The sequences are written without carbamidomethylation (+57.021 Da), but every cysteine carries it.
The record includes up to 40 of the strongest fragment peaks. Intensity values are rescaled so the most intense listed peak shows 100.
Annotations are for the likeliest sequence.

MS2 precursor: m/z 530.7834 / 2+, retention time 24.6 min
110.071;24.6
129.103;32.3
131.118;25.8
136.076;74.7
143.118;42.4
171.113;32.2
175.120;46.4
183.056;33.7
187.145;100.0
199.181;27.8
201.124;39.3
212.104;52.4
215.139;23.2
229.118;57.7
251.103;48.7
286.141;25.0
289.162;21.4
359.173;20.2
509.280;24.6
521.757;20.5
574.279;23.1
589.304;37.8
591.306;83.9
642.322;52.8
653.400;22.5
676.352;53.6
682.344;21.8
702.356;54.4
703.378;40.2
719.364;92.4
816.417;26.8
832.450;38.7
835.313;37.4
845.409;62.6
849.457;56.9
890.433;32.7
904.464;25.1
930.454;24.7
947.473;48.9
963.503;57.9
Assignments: 719.364: y5, 591.306: y4, 229.118: b2, 947.473: y7, 175.120: y1, 201.124: a2, 832.450: y6, 930.454: y7-NH3, 574.279: y4-NH3, 289.162: y2
Matches: {"IDIQMK[Carbamyl]NR": "strong, 90%"}
PTMs: carbamylation on K6
Chemical formula: C43H77N15O14S
Theoretical neutral mass: 1059.5495 Da
Mass error: +2.6 ppm
Matched intensity: 29%
Cleavages seen: 6 of 7
Protein's organism: Homo sapiens
Observed mass: 1059.552 Da
Residues whose order the peaks leave open: M5-K6

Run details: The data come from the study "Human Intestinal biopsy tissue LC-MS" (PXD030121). Species of origin: Homo sapiens. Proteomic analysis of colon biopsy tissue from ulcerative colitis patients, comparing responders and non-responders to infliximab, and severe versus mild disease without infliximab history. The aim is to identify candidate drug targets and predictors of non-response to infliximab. Experimental condition: material: colon biopsy tissue; clinical group: severe ulcerative colitis; treatment: none (no infliximab history). The enzyme used for digestion was trypsin. Instrument used: Orbitrap Exploris 480. Fragmentation used: HCD.